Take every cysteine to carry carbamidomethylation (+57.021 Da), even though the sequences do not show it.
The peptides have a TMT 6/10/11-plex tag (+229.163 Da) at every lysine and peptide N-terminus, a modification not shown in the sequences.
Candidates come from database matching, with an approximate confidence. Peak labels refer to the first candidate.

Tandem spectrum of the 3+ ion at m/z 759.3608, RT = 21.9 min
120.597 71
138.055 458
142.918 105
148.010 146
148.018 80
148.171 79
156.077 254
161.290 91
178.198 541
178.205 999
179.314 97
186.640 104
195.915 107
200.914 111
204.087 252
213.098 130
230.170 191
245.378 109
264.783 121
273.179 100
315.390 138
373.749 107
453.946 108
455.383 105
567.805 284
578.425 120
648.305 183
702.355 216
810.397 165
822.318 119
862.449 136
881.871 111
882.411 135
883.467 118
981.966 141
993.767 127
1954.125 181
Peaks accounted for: y1 +H (156.077), y2 +G (213.098), b4 (648.305), b6++ +EK (567.805), b9++ +PGD (702.355), b11++ +ES (810.397), b14++ +SQQ (981.966), tag ion (230.170)
Suggested sequence: SSEDEKPGDESSQQTGH, 0.90
Molecular formula: C86[13C]8H148N24[15N]2O39; Cleavages seen: 7 of 16; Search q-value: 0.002; Measured neutral mass: 2275.061 Da; Peptide ends: one end was not made by the enzyme; Residues the ladder does not order: S1-D4, E5-K6, P7-D9, E10-S11, S12-Q14

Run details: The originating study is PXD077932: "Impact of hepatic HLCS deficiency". The sample was taken from Mus musculus. Recorded for this sample: run type: fraction series; material: liver; genotype: Hlcs floxed; time: 24 h fasted; tmt mix: eGFP-injected control and iCre-injected Hlcs liver knockout; fraction: 15. The protease used was trypsin. How were the spectra acquired? On Orbitrap Fusion Lumos, using HCD.